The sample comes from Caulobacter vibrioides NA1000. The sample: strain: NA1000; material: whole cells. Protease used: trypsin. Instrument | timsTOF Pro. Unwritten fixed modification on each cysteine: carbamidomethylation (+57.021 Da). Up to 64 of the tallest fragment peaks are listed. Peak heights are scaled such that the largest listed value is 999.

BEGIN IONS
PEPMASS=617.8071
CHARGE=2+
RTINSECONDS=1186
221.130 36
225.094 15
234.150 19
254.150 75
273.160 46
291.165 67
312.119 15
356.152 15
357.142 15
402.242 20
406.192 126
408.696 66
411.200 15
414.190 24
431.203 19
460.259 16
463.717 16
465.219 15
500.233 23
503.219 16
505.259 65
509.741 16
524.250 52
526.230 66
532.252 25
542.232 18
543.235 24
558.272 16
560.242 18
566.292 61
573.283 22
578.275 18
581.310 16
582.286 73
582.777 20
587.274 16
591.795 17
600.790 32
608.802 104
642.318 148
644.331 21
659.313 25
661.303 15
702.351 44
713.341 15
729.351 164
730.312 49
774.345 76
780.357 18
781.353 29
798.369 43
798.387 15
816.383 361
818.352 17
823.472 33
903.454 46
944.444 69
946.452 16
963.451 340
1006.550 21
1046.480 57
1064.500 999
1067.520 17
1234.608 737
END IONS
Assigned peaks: 254.150 (b3-H2O); 291.165 (y3); 406.192 (y4); 408.696 (y8^2); 411.200 (internal-SSHV); 463.717 (b9-H2O^2); 505.259 (y5); 573.283 (y11-H2O^2); 582.286 (y11^2); 608.802 (prec-H2O^2); 642.318 (y6); 729.351 (y7); 798.369 (y8-H2O); 816.383 (y8); 944.444 (b9); 963.451 (y9); 1046.480 (y10-H2O); 1064.500 (y10); 1234.608 (prec)
Leading candidate: AVTFSSHVDGSK, 99%
Formula: C53H83N15O19; Calculated monoisotopic mass: 1233.5990 Da; Mass error: +0.6 ppm; Explained intensity: 75%; Bond coverage: 9 of 11; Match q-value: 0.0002; Protein's organism: Caulobacter vibrioides; Peptide ends: one end was not made by the enzyme